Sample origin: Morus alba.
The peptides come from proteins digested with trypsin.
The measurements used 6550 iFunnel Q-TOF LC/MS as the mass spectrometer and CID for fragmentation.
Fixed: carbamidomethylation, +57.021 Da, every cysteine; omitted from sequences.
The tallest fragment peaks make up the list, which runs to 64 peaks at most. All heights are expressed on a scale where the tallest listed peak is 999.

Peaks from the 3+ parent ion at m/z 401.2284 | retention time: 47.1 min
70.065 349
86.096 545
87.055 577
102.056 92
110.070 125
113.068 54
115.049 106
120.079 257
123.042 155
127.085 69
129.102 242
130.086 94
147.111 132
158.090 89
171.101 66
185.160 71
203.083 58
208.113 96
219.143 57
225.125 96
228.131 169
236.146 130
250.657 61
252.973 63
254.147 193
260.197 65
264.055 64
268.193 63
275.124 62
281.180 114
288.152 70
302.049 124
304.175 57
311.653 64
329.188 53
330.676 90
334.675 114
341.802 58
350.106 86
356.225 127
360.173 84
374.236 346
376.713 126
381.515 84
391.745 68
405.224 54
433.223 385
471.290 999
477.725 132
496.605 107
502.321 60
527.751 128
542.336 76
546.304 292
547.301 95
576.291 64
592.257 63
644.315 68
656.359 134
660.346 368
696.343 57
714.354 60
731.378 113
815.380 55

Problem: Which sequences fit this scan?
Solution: RFELNAPLNK (confident, 99%)

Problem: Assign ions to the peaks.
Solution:
y4: 471.290
Imm-N: 87.055
Imm-L/I: 86.096
b3: 433.223
b5: 660.346
Imm-P: 70.065
y3: 374.236
b4: 546.304
Imm-F: 120.079
y1-H2O: 129.102
LN internal: 228.131
y6: 656.359
y1: 147.111
y4^2: 236.146
y3-H2O: 356.225
y7-NH3^2: 376.713
b6: 731.378
y1-NH3: 130.086
Imm-E: 102.056
b5^2: 330.676
y5: 542.336
b6-NH3: 714.354
b2: 304.175
a3: 405.224